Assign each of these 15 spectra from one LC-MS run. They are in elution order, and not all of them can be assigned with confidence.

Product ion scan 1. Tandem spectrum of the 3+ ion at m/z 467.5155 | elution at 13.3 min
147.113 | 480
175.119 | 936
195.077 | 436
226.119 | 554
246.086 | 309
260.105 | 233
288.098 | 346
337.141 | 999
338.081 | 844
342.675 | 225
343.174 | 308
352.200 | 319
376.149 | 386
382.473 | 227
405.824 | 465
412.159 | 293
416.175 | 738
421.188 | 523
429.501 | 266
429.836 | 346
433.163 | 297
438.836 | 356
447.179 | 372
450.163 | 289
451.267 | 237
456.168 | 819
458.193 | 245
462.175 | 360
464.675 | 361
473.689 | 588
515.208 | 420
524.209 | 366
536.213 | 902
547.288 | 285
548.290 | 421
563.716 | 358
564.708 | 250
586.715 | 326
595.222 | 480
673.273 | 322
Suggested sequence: NPC(cam)T(-h2o)DGTHDC(cam)NK 70% / NPC(cam)TD(-h2o)GTHDC(cam)NK 20%
Positional isomers that this scan does not fully resolve.
Interpreted peaks (best match): 337.141 y5^2; 536.213 y4; 416.175 y7^2; 473.689 y8^2; 421.188 y3; 147.113 y1; 595.222 y10^2; 195.077 b2-17; 515.208 y9^2; 429.836 y11^3 isotope; 586.715 y10-17^2; 673.273 y5; 433.163 b8^2; 429.501 y11^3

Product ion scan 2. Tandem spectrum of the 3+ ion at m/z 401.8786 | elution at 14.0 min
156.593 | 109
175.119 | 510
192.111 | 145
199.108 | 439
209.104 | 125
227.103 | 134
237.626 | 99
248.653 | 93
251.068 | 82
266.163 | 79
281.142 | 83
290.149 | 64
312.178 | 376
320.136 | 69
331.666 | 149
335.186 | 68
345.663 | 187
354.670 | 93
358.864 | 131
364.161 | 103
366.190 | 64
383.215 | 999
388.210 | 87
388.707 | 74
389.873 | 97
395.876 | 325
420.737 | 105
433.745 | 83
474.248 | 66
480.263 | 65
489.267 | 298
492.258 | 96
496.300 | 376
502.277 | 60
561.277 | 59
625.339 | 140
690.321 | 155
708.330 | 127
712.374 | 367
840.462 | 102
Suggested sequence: (+26)-EAHKSEIAHR 90%
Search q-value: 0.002
Interpreted peaks: 383.215 y3; 175.119 y1; 199.108 a2; 312.178 y2; 496.300 y4; 712.374 y6; 395.876 precursor-18^3; 489.267 y8^2; 345.663 b6-18^2; 690.321 b6-18; 192.111 y3^2; 625.339 y5; 227.103 b2; 708.330 b6; 209.104 internal AH; 156.593 y2^2; 420.737 y7^2; 364.161 b3; 840.462 y7; 237.626 b4-18^2; 492.258 b4; 354.670 b6^2; 248.653 y4^2; 281.142 b5-18^2; 266.163 internal HK; 474.248 b4-18; 480.263 y8-18^2; 366.190 y3-17; 290.149 b5^2; 561.277 b5-18

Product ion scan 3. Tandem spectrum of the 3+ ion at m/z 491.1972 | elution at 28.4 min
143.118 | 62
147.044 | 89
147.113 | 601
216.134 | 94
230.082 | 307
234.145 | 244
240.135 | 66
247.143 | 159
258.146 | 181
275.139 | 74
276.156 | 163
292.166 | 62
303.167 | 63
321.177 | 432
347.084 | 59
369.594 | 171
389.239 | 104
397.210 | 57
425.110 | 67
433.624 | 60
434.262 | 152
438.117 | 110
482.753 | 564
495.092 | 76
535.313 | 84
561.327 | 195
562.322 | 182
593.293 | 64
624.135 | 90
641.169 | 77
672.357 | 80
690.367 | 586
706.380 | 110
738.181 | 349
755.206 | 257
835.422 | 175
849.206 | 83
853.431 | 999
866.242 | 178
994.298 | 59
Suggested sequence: YM(ox)C(cam)ENQATISSK, carrying an aluminium ion in place of three protons (+23.958 Da) at an undetermined site 90%
Interpreted peaks: 147.113 y1; 321.177 y3; 738.181 b5; 234.145 y2; 866.242 b6; 434.262 y4; 216.134 y2-18; 624.135 b4; 535.313 y5; 849.206 b6-17; 303.167 y3-18

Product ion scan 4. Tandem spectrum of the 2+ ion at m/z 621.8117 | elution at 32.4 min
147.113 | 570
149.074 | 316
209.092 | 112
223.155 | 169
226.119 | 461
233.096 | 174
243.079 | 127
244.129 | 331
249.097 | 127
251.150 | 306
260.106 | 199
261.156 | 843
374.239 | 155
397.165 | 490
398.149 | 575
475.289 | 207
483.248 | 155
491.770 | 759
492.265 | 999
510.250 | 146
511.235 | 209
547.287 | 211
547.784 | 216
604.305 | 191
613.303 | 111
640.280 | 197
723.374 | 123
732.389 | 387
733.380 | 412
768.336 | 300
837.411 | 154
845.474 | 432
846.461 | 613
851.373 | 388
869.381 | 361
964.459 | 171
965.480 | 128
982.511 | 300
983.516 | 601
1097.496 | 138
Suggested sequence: MQHLEQ(deam)TLNK 50%
Interpreted peaks: 492.265 y8^2; 261.156 y2; 846.461 y7; 983.516 y8; 147.113 y1; 397.165 b3; 733.380 y6; 851.373 b7-18; 869.381 b7; 244.129 y2-17; 251.150 internal HL; 768.336 b6; 547.784 y9-18^2 isotope; 547.287 y9-18^2; 475.289 y4; 260.106 b2; 964.459 b8-18; 223.155 internal HL-28; 374.239 y3; 510.250 b4; 243.079 b2-17; 613.303 precursor-17^2

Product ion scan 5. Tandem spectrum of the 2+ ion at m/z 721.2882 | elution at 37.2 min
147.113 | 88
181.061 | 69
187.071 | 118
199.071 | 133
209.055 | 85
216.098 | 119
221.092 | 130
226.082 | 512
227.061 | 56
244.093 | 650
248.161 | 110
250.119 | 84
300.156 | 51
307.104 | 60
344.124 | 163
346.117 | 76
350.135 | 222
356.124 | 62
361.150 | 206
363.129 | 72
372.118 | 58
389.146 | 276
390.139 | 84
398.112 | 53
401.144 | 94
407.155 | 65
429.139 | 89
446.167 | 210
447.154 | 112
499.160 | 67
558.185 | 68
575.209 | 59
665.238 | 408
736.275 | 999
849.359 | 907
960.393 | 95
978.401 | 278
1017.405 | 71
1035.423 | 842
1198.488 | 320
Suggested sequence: ENYGELAD(-h2o)C(cam)C(cam)TK 85% / ENYGELADC(cam)C(cam)T(-h2o)K 5%
Positional isomers that this scan does not fully resolve.
Interpreted peaks (best match): 736.275 y6; 849.359 y7; 1035.423 y9; 244.093 b2; 226.082 b2-18; 665.238 y5; 1198.488 y10; 978.401 y8; 389.146 b3-18; 350.135 internal YGE; 446.167 b4-18; 221.092 internal YG; 216.098 a2; 187.071 internal GE; 447.154 b4-17; 248.161 y2; 960.393 y8-18; 147.113 y1; 1017.405 y9-18; 407.155 b3; 575.209 b5-18; 300.156 internal GEL

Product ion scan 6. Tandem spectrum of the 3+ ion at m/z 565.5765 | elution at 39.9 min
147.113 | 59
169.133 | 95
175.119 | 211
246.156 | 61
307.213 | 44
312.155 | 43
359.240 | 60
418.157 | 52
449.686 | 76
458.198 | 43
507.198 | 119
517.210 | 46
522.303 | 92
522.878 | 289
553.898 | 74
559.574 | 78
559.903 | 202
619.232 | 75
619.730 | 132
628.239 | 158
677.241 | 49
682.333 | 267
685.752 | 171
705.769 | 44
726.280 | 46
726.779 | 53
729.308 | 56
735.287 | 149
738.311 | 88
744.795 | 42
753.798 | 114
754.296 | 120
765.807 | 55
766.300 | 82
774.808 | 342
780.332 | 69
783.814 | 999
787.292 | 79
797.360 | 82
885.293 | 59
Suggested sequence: KPVDQYEDC(cam)YLAR plus a calcium ion in place of two protons (+37.947 Da), site not determined 90%
Interpreted peaks: 783.814 y12^2; 774.808 y12-18^2; 522.878 y12^3; 682.333 y5; 175.119 y1; 559.903 precursor-17^3; 685.752 y10^2; 628.239 y9^2; 735.287 y11^2; 619.730 y9-17^2; 507.198 b8^2; 522.303 y4; 559.574 precursor-18^3; 619.232 y9-18^2; 246.156 y2; 359.240 y3; 726.779 y11-17^2; 418.157 y6^2; 677.241 y10-17^2; 726.280 y11-18^2; 307.213 b3-18; 312.155 internal PVD

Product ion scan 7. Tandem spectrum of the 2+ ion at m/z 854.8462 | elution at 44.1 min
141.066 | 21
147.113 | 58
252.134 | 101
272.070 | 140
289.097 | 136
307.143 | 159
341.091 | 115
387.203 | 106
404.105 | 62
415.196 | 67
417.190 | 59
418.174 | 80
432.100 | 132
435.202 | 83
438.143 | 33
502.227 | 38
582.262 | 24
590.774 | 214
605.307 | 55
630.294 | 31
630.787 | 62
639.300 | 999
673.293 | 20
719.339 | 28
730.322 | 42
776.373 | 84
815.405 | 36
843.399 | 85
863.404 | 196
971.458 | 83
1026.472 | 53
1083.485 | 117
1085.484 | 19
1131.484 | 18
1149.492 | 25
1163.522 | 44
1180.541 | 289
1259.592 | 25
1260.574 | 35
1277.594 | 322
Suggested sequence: C(pyrocam)GAC(cam)PPGYSGNGIQC(cam)K 70%
Interpreted peaks: 639.300 y12^2; 1277.594 y12; 1180.541 y11; 590.774 y11^2; 863.404 y8; 307.143 y2; 272.070 b3; 289.097 internal QC(cam); 432.100 b4; 1083.485 y10; 252.134 internal PPG; 776.373 y7; 435.202 y3; 418.174 y3-17; 415.196 internal PPGY; 630.787 y12-17^2; 404.105 a4; 417.190 y3-18; 147.113 y1; 605.307 y5; 1026.472 y9; 1163.522 y11-17; 502.227 internal PPGYS; 1260.574 y12-17; 630.294 y12-18^2; 1259.592 y12-18; 582.262 y11-17^2

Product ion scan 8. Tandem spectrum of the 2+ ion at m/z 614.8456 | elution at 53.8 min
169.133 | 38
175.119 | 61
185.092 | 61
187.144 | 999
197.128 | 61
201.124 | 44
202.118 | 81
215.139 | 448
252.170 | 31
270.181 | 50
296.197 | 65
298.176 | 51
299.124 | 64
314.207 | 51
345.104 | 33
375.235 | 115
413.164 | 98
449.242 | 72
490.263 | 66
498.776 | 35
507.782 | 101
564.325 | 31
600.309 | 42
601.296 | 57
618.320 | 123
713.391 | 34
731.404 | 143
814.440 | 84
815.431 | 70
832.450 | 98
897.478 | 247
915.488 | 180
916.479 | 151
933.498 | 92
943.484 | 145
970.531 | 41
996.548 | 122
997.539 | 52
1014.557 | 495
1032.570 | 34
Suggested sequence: TIVT(-h2o)TLQDSIR 80% / TIVTT(-h2o)LQDSIR 10%
Positional isomers that this scan does not fully resolve.
Interpreted peaks (best match): 187.144 a2; 1014.557 y9; 215.139 b2; 897.478 y8-18; 915.488 y8; 731.404 y6; 618.320 y5; 996.548 y9-18; 375.235 y3; 507.782 y9^2; 832.450 y7; 814.440 y7-18; 449.242 y8-18^2; 815.431 y7-17; 490.263 y4; 296.197 b3-18; 185.092 internal T(-h2o)T; 197.128 b2-18; 175.119 y1; 601.296 y5-17; 997.539 y9-17; 314.207 b3; 298.176 internal T(-h2o)TL; 201.124 internal SI; 600.309 y5-18; 498.776 y9-18^2; 713.391 y6-18; 564.325 y10^2

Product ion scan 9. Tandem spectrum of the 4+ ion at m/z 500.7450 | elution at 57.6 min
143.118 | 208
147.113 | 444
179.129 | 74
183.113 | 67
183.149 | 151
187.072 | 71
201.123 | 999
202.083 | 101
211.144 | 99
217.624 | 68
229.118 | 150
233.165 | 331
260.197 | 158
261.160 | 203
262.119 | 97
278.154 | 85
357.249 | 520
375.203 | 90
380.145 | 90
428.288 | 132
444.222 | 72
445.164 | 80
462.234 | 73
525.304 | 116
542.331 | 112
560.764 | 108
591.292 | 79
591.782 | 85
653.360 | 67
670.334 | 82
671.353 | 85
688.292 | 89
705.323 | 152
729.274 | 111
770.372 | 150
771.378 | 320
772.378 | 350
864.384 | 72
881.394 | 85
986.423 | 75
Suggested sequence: IFNSGADLSGITEENAPLK with an aluminium ion in place of three protons (+23.958 Da); the site is not settled 90%
Interpreted peaks: 357.249 y3; 147.113 y1; 233.165 a2; 261.160 b2; 260.197 y2; 428.288 y4; 525.304 y5-17; 542.331 y5; 729.274 b7; 375.203 b3; 986.423 b10; 179.129 y3^2; 462.234 b4; 444.222 b4-18; 653.360 y6-18

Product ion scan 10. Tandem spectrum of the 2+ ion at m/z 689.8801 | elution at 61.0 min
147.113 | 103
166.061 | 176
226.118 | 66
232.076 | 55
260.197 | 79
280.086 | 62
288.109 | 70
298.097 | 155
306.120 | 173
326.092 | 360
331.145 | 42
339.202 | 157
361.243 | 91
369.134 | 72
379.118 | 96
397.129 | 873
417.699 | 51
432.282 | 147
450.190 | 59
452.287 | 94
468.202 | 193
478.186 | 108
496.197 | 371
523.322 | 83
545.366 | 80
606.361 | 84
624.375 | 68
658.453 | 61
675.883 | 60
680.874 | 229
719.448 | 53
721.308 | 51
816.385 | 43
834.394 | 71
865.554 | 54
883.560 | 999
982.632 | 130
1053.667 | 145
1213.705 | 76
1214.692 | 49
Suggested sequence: (fo)-HC(cam)AVPQLIATLK 90%
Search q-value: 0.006
Interpreted peaks: 883.560 y8; 397.129 b3; 496.197 b4; 326.092 b2; 680.874 precursor-18^2; 468.202 a4; 166.061 b1; 339.202 internal PQL; 298.097 a2; 432.282 y4; 1053.667 y10; 982.632 y9; 478.186 b4-18; 147.113 y1; 379.118 b3-18; 452.287 internal PQLI; 361.243 y3; 523.322 internal PQLIA; 545.366 y5; 260.197 y2; 1213.705 y11; 369.134 a3; 834.394 b7; 624.375 internal PQLIAT; 226.118 internal PQ; 658.453 y6; 232.076 internal C(cam)A; 865.554 y8-18; 721.308 b6; 417.699 b7^2; 816.385 b7-18; 331.145 internal C(cam)AV

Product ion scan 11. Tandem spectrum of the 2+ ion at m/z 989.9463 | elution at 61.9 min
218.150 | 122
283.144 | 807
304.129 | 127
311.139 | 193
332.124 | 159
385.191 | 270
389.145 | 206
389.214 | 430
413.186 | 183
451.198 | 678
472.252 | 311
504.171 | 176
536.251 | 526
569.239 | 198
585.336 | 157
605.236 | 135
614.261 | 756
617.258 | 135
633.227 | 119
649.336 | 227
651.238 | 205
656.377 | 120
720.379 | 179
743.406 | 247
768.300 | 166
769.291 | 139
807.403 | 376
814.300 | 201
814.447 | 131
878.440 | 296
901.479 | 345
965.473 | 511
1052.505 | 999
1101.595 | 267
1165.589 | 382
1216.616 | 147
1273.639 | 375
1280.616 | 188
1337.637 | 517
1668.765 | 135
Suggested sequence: YFD(-h2o)SFGDLSSASAIM(ox)GNAK 50% / YFDS(-h2o)FGDLSSASAIM(ox)GNAK 40%
Positional isomers that this scan does not fully resolve.
Interpreted peaks (best match): 1052.505 y11; 283.144 a2; 536.251 y5; 1337.637 y14; 965.473 y10; 389.214 y4; 1165.589 y12; 807.403 y8; 1273.639 y14-64; 901.479 y10-64; 472.252 y5-64; 878.440 y9; 1101.595 y12-64; 743.406 y8-64; 649.336 y6; 389.145 internal D(-h2o)SFG; 814.300 b7; 311.139 b2; 1280.616 y13; 332.124 internal FD(-h2o)S; 585.336 y6-64; 1216.616 y13-64; 1668.765 y17; 814.447 y9-64; 218.150 y2; 656.377 y7-64

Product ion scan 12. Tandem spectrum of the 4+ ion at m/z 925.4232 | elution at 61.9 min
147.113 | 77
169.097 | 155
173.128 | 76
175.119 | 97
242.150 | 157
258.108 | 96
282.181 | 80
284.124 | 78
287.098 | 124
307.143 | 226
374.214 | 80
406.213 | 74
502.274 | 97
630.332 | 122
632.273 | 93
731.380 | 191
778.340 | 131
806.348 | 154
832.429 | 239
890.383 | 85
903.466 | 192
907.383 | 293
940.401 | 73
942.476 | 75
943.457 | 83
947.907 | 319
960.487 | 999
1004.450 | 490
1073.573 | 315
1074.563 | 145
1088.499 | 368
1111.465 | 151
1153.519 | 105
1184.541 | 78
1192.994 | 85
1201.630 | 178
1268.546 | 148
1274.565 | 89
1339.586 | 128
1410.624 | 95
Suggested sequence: KAH(cam)C(cam)LSEVEHDTM(ox)PADLPAIAADFVEDQEVC(cam)K 10% / KAHC(cam)LSEVEH(cam)DTM(ox)PADLPAIAADFVEDQEVC(cam)K 10% / K(cam)AHC(cam)LSEVEHDTM(ox)PADLPAIAADFVEDQEVC(cam)K 5%
Positional isomers that this scan does not fully resolve.
Interpreted peaks (best match): 1004.450 b17^2; 1088.499 b19^2; 947.907 b16^2; 907.383 y7; 307.143 y2; 169.097 internal PA; 806.348 b13^2; 1268.546 y10; 778.340 y6; 1339.586 y11; 1153.519 y9; 258.108 internal QE; 1410.624 y12; 632.273 b16^3; 282.181 internal LPA; 284.124 internal PAD; 147.113 y1; 406.213 y3

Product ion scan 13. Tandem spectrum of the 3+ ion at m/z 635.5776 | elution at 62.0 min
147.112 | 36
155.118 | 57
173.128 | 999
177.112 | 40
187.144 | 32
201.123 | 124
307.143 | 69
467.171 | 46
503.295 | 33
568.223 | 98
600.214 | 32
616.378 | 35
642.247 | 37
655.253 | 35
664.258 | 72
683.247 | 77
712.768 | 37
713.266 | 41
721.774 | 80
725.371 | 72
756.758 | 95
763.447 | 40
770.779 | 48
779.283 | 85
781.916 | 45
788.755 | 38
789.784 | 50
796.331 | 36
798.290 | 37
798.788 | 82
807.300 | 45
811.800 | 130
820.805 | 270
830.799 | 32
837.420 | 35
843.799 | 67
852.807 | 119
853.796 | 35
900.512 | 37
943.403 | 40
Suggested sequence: unassigned

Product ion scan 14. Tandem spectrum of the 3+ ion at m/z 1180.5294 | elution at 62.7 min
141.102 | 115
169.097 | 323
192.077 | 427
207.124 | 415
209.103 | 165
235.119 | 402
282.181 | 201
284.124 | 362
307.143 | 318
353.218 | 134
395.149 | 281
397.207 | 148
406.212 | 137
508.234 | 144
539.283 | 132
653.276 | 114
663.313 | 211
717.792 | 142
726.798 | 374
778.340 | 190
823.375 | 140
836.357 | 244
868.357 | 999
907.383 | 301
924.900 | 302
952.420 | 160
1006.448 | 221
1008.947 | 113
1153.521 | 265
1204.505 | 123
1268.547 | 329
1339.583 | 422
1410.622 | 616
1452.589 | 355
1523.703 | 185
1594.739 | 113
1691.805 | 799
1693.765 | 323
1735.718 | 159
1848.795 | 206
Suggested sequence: (+26)-AHC(cam)LSEVEHDTM(ox)PADLPAIAADFVEDQEVC(cam)K 75%
Interpreted peaks: 868.357 b15^2; 1691.805 y15; 1410.622 y12; 1339.583 y11; 207.124 a2; 235.119 b2; 726.798 b12^2; 284.124 internal PAD; 1452.589 b12; 1268.547 y10; 169.097 internal PA; 307.143 y2; 924.900 b16^2; 907.383 y7; 395.149 b3; 1153.521 y9; 1006.448 y8; 663.313 y5; 1848.795 b16; 282.181 internal LPA; 778.340 y6; 1523.703 y13; 952.420 b8; 1735.718 b15; 397.207 internal PADL; 508.234 b4; 717.792 b12-18^2; 823.375 b7; 406.212 y3; 353.218 internal PAIA; 539.283 internal PAIAAD; 1204.505 b10; 141.102 internal PA-28; 653.276 b11^2; 1008.947 b18^2; 1594.739 y14

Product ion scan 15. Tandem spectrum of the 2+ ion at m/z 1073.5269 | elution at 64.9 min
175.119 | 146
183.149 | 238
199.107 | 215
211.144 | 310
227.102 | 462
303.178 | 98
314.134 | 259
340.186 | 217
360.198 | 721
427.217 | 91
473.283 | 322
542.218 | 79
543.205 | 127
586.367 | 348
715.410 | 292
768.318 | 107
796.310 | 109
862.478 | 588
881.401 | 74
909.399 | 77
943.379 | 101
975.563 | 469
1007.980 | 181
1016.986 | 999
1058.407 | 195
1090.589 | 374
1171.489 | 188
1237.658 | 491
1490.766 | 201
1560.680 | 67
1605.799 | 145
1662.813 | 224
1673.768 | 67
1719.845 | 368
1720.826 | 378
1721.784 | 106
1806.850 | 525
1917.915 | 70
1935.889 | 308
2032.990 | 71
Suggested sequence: IPESGGDN(-nh3)GVFDIFELIGGAR 70%
Interpreted peaks: 1016.986 y20^2; 360.198 y4; 862.478 y8; 1237.658 y11; 975.563 y9; 227.102 internal PE; 1090.589 y10; 1719.845 y17; 586.367 y6; 473.283 y5; 211.144 b2; 715.410 y7; 314.134 internal PES; 183.149 a2; 1662.813 y16; 340.186 b3; 199.107 internal PE-28; 1490.766 y14; 1171.489 b12; 1007.980 y20-18^2; 175.119 y1; 1605.799 y15; 543.205 internal PESGGD; 303.178 y3; 427.217 b4; 909.399 b10; 881.401 a10; 1673.768 b16; 1560.680 b15

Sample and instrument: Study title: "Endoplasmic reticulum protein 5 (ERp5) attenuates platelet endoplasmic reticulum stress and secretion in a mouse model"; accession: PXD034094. The sample was obtained from Mus musculus. The study asks how loss of the intracellular protein disulphide isomerase ERp5 (Pdia6) affects platelet ER stress and secretion, using mice with a platelet-specific ERp5 knockout (Pf4Cre+/ERp5fl/fl) and wild-type controls. Platelet lysates and thrombin-activated releasates were profiled by label-free proteomics. Recorded for this sample: genotype: wild type; material: platelet releasate; treatment: thrombin 0.5 U/ml; time: 5 min; sex: male. Proteins were cut into peptides with trypsin. Precursors were fragmented using HCD; instrument: Q Exactive HF.